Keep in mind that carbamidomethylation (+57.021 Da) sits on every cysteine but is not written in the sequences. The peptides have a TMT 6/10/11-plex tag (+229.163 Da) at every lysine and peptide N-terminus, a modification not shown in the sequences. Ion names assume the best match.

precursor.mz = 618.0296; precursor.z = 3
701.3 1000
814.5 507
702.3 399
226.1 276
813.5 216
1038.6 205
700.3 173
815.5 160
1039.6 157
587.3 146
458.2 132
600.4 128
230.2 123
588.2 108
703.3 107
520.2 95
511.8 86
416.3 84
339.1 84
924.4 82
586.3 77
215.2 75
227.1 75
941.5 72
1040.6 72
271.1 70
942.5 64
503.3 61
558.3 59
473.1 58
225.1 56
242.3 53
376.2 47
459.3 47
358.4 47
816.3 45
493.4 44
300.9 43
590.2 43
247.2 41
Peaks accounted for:
| m/z | ion |
|---|---|
| 458.2 | y4+ |
| 587.3 | y5+ +E |
| 700.3 | y6+ +L |
| 813.5 | y7+ +L |
| 941.5 | y8+ +Q |
| 1038.6 | y9+ +P |
| 416.3 | b2+ +AD |
| 473.1 | b3+ +G |
| 586.3 | b4+ +L |
| 701.3 | b5+ +D |
| 814.5 | b6+ +I |
| 271.1 | y2-NH3+ |
| 558.3 | a4+ |
| 520.2 | b8++ or y9++ |
| 459.3 | y4+ isotope |
| 702.3 | b5+ isotope |
| 815.5 | b6+ isotope |
Best candidate: ADGLDIPQLLEAVLR
Assignment confidence: 99%
Calculated mass: 1851.0669 Da
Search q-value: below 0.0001
Protein match: Fucose mutarotase (Fuom, Q8R2K1)
Residues: 50-64
Protein's organism: Mus musculus
Observed mass: 1851.067 Da
Order taken from the database: A1-D2, A12-R15

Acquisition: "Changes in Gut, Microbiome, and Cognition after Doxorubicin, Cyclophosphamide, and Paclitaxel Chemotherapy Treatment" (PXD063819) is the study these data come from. Source organism: Mus musculus. Peptides were produced with trypsin as the protease. Instrument used: Orbitrap Eclipse. Fragments were measured at unit resolution, so match them within 0.5 m/z.